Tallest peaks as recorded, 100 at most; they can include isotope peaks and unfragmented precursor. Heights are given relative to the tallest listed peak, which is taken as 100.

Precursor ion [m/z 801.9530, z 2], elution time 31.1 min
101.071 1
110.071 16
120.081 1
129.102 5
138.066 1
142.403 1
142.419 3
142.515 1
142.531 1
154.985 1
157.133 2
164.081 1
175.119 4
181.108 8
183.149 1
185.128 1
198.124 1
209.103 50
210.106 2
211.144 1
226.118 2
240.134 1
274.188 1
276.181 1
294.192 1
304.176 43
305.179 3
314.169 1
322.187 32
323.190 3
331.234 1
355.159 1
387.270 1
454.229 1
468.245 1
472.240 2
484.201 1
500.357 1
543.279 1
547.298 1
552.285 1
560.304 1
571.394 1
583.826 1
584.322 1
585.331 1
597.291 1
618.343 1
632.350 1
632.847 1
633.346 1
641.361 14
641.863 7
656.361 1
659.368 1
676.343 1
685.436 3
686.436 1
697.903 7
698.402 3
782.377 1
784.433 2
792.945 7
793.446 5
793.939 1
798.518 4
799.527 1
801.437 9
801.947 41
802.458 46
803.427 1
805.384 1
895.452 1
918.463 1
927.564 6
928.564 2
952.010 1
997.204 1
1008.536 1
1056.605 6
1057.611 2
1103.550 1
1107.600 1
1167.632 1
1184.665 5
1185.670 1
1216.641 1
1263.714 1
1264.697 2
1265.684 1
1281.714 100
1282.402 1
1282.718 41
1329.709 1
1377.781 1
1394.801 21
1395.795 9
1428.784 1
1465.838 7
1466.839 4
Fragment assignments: 175.12 y1+, 274.19 y2+, 387.27 y3+, 500.36 y4+, 571.39 y5+, 685.44 y6+, 798.52 y7+, 927.56 y8+, 1056.61 y9+, 1184.67 y10+, 1281.71 y11+, 641.36 y11++, 1394.80 y12+, 697.90 y12++, 1465.84 y13+, 209.10 b2+, 322.19 b3+, 547.30 b5+, 676.34 b6+, 805.38 b7+, 918.46 b8+, 1103.55 b10+, 552.29 b10++, 1216.64 b11+, 1329.71 b12+, 1428.78 b13+, 1167.63 y10-NH3+, 583.83 y10-H2O++, 1263.71 y11-H2O+, 1264.70 y11-NH3+, 632.35 y11-H2O++, 632.85 y11-NH3++, 1377.78 y12-NH3+, 304.18 b3-H2O+, 543.28 b10-H2O++, 656.36 b12-H2O++, 181.11 a2+, 294.19 a3+, 792.95 precursor-H2O++, 801.95 precursor++, 157.13 internal AL-CO, 183.15 internal LP-CO, 185.13 internal AL, 198.12 internal PQ-CO, 211.14 internal LP, 226.12 internal PQ, 355.16 internal PQE, 468.25 internal LPQE, 484.20 internal PQEE, 597.29 internal PQEEI, 101.07 immonium Q, 110.07 immonium H, 210.11 b2+ iso1, 305.18 b3-H2O+ iso1, 323.19 b3+ iso1, 633.35 y11-NH3++ iso1, 641.86 y11++ iso1, 686.44 y6+ iso1, 698.40 y12++ iso1, 793.45 precursor-H2O++ iso1, 799.53 y7+ iso1, 928.56 y8+ iso1, 1057.61 y9+ iso1, 1185.67 y10+ iso1, 1282.72 y11+ iso1, 1395.80 y12+ iso1, 1466.84 y13+ iso1
Candidates, best first:
1. HALPQEEINALLVR 0.99
Mods: none; Chemical formula: C71H119N21O21; Error: +1.6 ppm; Share of listed intensity explained: 85%; Cleavages seen: 13 of 13; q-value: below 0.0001; Precursor neutral mass: 1601.891 Da; Order taken from the database: none

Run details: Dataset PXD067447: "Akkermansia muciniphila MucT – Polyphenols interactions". Species of origin: Akkermansia muciniphila ATCC BAA-835. Experimental condition: strain: MucT (ATCC BAA-835); material: cells; medium: basal medium; treatment: vehicle control; time: 12 h. Protein digestion was performed with trypsin. Acquisition details: instrument Orbitrap Exploris 480, fragmentation HCD.